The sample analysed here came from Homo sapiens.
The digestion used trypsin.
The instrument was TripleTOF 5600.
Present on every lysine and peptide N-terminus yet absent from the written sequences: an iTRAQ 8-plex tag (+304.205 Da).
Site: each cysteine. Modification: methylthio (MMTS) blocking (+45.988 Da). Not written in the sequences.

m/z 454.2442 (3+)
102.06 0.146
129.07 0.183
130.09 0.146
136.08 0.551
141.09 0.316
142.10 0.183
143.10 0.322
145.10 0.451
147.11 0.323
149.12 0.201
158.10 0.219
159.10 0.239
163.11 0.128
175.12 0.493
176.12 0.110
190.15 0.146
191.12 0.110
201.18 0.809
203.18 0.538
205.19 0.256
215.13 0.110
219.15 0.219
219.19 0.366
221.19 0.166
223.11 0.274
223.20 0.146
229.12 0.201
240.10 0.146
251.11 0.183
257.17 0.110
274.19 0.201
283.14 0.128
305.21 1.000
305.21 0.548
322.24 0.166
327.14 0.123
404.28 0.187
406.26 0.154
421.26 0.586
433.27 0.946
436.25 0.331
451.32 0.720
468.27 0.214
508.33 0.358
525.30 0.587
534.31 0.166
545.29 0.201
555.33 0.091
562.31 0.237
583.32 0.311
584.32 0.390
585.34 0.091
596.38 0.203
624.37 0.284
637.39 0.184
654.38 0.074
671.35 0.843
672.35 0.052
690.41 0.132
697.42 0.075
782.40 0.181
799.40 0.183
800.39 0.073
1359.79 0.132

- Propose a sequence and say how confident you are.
  1) QEQSYFVR (confidence 99%)

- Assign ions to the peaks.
  175.12 (y1) | 274.19 (y2) | 421.26 (y3) | 584.32 (y4) | 671.35 (y5) | 799.40 (y6) | 433.27 (b1) | 562.31 (b2) | 545.29 (b2-NH3) | 534.31 (a2) | 136.08 (imm. Y) | 305.21 (intact tag)